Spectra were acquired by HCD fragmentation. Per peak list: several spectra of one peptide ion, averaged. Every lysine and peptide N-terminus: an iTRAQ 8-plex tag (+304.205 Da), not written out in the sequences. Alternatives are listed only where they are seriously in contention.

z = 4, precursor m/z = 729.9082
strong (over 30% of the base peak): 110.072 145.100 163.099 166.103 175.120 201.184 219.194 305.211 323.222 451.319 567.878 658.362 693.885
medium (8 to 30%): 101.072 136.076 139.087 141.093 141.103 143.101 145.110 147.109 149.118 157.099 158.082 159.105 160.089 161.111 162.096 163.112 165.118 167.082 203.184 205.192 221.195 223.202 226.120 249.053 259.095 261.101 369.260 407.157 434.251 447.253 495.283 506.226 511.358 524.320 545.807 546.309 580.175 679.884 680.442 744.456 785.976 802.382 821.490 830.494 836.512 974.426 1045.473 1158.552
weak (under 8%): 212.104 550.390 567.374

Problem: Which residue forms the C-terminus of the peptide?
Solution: Arginine, R.

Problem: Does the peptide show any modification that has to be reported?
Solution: No.

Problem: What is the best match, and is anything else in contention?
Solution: KLGLNPQQTAVLAGDNEQQQR - near certain, 99%

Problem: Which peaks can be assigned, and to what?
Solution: 101.072: imm Q | 175.120: y1 | 305.211: whole tag | 369.260: b1++ | 567.878: b5++ | 680.442: b7++ | 744.456: b8++ | 785.976: b9-H2O++ | 802.382: y6 | 821.490: b10-H2O++ | 830.494: b10++ | 974.426: y8 | 1045.473: y9 | 1158.552: y10